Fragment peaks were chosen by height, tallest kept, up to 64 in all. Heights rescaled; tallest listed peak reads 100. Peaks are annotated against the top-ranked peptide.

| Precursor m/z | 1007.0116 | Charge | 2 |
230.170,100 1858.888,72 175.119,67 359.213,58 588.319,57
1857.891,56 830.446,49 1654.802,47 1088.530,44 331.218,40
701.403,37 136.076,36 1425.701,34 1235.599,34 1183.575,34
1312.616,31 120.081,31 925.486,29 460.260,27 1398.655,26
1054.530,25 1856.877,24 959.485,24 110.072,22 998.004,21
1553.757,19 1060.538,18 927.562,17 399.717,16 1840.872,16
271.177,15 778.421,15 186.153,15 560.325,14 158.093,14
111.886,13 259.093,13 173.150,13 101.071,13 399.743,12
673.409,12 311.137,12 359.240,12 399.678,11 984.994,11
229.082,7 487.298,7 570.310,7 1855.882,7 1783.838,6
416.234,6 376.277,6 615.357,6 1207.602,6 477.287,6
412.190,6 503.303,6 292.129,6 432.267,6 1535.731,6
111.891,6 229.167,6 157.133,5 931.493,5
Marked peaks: y1 at 175.12, y3 at 359.24, y4 at 487.30, y5 at 615.36, y6 at 778.42, y7 at 925.49, y8 at 1054.53, y9 at 1183.58, y10 at 1312.62, y11 at 1425.70, y12 at 1553.76, b1 at 359.21, b2 at 460.26, b3 at 588.32, b4 at 701.40, b5 at 830.45, b6 at 959.49, b7 at 1088.53, b8 at 1235.60, b9 at 1398.66, y1-NH3 at 158.09, y2-NH3 at 271.18, b3-H2O at 570.31, a1 at 331.22, a2 at 432.27, a3 at 560.33, a4 at 673.41, a6 at 931.49, a7 at 1060.54, a8 at 1207.60, p-H2O^2+ at 998.00, int(EE) at 259.09, int(YQ) at 292.13, int(FY) at 311.14, imm Q at 101.07, imm F at 120.08, imm Y at 136.08, intact tag at 230.17
Candidates, best first:
* [TMT6plex]-ETQLEEEFYQQALR (0.99)
Elemental formula: C86[13C]4H138N21[15N]O30 | Calculated monoisotopic mass: 2012.0054 Da | Cleavages seen: 12 of 13 | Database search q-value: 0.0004 | From protein: Serine--tRNA ligase, mitochondrial (Sars2, D3ZM09) | Position in protein: 156-169

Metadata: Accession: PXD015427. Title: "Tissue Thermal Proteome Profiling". Sample organism: Rattus norvegicus. For digestion, trypsin was used. Precursors were fragmented using HCD; instrument: Q Exactive.